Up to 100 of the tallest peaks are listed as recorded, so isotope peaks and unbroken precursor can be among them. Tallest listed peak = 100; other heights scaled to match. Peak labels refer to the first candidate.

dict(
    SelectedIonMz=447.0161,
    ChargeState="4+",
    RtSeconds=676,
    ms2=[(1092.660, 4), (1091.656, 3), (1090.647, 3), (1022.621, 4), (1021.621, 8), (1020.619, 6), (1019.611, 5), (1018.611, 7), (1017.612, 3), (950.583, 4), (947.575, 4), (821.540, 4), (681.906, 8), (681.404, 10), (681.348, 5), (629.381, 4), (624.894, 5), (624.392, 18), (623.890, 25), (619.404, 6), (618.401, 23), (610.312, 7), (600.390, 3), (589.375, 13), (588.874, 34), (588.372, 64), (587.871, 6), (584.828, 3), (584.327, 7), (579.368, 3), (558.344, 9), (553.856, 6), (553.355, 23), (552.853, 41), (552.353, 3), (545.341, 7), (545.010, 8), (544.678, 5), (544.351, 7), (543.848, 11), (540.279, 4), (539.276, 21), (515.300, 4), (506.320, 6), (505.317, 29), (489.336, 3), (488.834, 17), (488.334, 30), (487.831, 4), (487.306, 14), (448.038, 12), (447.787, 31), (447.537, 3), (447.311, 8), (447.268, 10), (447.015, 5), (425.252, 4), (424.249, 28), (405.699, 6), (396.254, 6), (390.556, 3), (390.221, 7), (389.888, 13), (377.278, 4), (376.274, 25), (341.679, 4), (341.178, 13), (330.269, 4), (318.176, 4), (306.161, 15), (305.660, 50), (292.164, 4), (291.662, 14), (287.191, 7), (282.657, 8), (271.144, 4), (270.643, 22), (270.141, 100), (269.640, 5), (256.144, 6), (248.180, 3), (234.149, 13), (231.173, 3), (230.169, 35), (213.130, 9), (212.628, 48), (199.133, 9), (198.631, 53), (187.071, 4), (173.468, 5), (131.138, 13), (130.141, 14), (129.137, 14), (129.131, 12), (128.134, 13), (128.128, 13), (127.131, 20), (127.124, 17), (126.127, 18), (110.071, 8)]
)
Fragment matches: 376.27: y1; 505.32: y2; 618.40: y3; 488.33: y4(2+); 552.85: y5(2+); 588.37: y6(2+); 623.89: y7(2+); 681.40: y8(2+); 287.19: b1; 424.25: b2; 212.63: b2(2+); 539.28: b3; 270.14: b3(2+); 610.31: b4; 305.66: b4(2+); 681.35: b5; 341.18: b5(2+); 405.70: b6(2+); 584.33: b7(2+); 389.89: b7(3+); 487.31: y2-18; 600.39: y3-18; 543.85: y5-18(2+); 579.37: y6-18(2+); 396.25: a2; 447.02: parent(4+); 187.07: int(DA); 558.34: int(AEK(+229.16)); 629.38: int(AAEK(+229.16)); 110.07: imm H; 230.17: whole tag; 126.13: reporter ion; 127.12: reporter ion; 127.13: reporter ion; 128.13: reporter ion; 128.13: reporter ion; 129.13: reporter ion; 129.14: reporter ion; 130.14: reporter ion; 131.14: reporter ion; 213.13: b2(2+) iso1; 231.17: whole tag iso1; 270.64: b3(2+) iso1; 271.14: b3(2+) iso2; 306.16: b4(2+) iso1; 341.68: b5(2+) iso1; 377.28: y1 iso1; 390.22: b7(3+) iso1; 390.56: b7(3+) iso2; 425.25: b2 iso1; 447.27: parent(4+) iso1; 488.83: y4(2+) iso1; 489.34: y4(2+) iso2; 506.32: y2 iso1; 540.28: b3 iso1; 544.35: y5-18(2+) iso1; 553.36: y5(2+) iso1; 553.86: y5(2+) iso2; 584.83: b7(2+) iso1; 588.87: y6(2+) iso1; 589.38: y6(2+) iso2; 619.40: y3 iso1; 624.39: y7(2+) iso1; 624.89: y7(2+) iso2; 681.91: y8(2+) iso1
Peptide: (+229.16)-GHDAAEK(+229.16)LEK(+229.16)
ID confidence: 99%
Modified residues: a TMT 6/10/11-plex tag on the N-terminus, a TMT 6/10/11-plex tag on K7 and a TMT 6/10/11-plex tag on K10
Chemical formula: C70[13C]12H136N17[15N]3O23
Calculated monoisotopic mass: 1784.0401 Da
Precursor error: -2.7 ppm
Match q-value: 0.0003
Organism: Chaetomium thermophilum
Observed mass: 1784.035 Da
Stretches of unproven order: none

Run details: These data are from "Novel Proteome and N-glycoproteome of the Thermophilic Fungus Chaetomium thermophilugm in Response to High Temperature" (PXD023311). The sample was prepared from Thermochaetoides thermophila. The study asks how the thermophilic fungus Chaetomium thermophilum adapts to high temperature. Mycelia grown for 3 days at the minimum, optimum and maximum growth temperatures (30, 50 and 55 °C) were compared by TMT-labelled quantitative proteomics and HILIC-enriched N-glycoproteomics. Sample details: strain: CGMCC 3.17990; material: mycelium; medium: CCM medium; time: 3 days growth; temperature: 30, 50 and 55 °C mixed in one TMT set; fraction: 12. Proteolysis was carried out with trypsin. These are HCD spectra acquired on Q Exactive Plus.